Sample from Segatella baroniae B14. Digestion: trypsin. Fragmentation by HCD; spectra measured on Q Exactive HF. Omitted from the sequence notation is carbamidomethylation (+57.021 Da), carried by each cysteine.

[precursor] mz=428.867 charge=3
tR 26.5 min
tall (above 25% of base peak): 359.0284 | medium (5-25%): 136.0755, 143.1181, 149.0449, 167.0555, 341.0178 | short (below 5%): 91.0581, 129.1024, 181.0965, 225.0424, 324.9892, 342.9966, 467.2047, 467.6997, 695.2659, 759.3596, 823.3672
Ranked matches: {"GIYQKDEM[Oxidation]ER": "60%"}
Fragment ions: 143.1181 is a2, 136.0755 is immonium Y, 823.3672 is y6, 759.3596 is y6-CH4SO, 695.2659 is y5, 467.6997 is y7-NH3(2+), 467.2047 is y7-H2O(2+)